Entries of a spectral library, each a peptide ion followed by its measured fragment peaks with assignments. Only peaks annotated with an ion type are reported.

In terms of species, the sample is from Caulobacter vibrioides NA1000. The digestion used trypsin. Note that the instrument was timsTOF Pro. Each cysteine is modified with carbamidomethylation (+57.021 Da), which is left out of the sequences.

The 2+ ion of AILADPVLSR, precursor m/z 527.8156
262.149 (2) = y_2
298.207 (5) = b_3
343.690 (4) = y_6^2
375.236 (4) = y_3
474.295 (3) = y_4
571.353 (100) = y_5
686.382 (42) = y_6
757.419 (54) = y_7
870.500 (38) = y_8
966.569 (3) = y_9-NH3
Match confidence: 0.99

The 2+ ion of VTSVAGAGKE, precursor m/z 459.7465
270.143 (20) = b_3-H2O
276.159 (8) = y_2
315.163 (8) = y_3-H2O
333.175 (51) = y_3
401.207 (9) = y_9-H2O^2
404.210 (7) = y_4
514.259 (7) = y_6-H2O
532.274 (100) = y_6
614.319 (6) = y_7-NH3
700.362 (8) = y_8-H2O
718.369 (91) = y_8
819.421 (54) = y_9
Match confidence: 0.99

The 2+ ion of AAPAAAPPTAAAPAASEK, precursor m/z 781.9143
240.133 (4) = b_3
311.170 (10) = b_4
354.211 (2) = a_5
363.184 (2) = y_3
382.204 (13) = b_5
408.218 (1) = y_9^2
425.247 (6) = a_6
435.232 (3) = b_6-H2O
453.243 (40) = b_6
546.793 (2) = y_12-H2O^2
550.296 (4) = b_7
591.301 (1) = y_13^2
602.318 (3) = y_6
673.345 (3) = y_7
748.394 (1) = b_9
815.430 (6) = y_9
819.449 (1) = b_10
1013.543 (2) = y_11
1014.542 (2) = y_11 M+1
1092.568 (1) = y_12-H2O
1110.577 (100) = y_12
1181.621 (7) = y_13
1420.741 (40) = y_16
1562.813 (3) = p
Match confidence: 0.99

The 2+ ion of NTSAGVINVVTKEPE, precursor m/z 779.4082
245.111 (51) = y_2
356.154 (16) = b_4-H2O
374.161 (9) = b_4
502.255 (68) = y_4
506.272 (11) = y_9-NH3^2
512.249 (23) = b_6-H2O
513.226 (15) = b_6-NH3
530.255 (17) = b_6
584.325 (10) = b_12-NH3^2
603.298 (38) = y_5
643.349 (17) = b_7
648.843 (9) = b_13-NH3^2
671.865 (11) = y_13^2
702.369 (51) = y_6
740.359 (11) = b_8-NH3
856.446 (26) = b_9
915.481 (48) = y_8
955.519 (21) = b_10
1028.568 (37) = y_9
1056.565 (17) = b_11
1127.628 (15) = y_10
1184.646 (29) = b_12
1295.703 (11) = b_13-H2O
1313.706 (100) = b_13
Match confidence: 0.99

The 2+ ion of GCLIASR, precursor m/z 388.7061
218.058 (2) = b_2
245.123 (2) = y_2-NH3
262.149 (2) = y_2
271.174 (2) = y_5-H2O^2
298.210 (2) = internal LIA
316.159 (15) = y_3-NH3
333.183 (34) = y_3
428.260 (10) = y_4-H2O
429.241 (2) = y_4-NH3
446.270 (72) = y_4
559.354 (100) = y_5
Match confidence: 0.95

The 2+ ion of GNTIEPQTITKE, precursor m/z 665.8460
243.135 (3) = internal IE
273.119 (7) = b_3
368.190 (18) = b_4-H2O
369.175 (6) = b_4-NH3
377.202 (7) = y_3
408.721 (4) = y_7^2
490.279 (10) = y_4
497.233 (21) = b_5-H2O
529.787 (9) = y_9^2
580.309 (3) = y_10^2
591.334 (15) = y_5
628.832 (4) = y_11-NH3^2
669.387 (6) = internal PQTITK
702.370 (4) = y_6-NH3
816.447 (100) = y_7
927.477 (12) = y_8-H2O
937.465 (5) = b_9-NH3
945.491 (28) = y_8
1037.516 (4) = b_10-H2O
1058.577 (16) = y_9
1141.599 (12) = y_10-H2O
1159.612 (7) = y_10
Match confidence: 0.99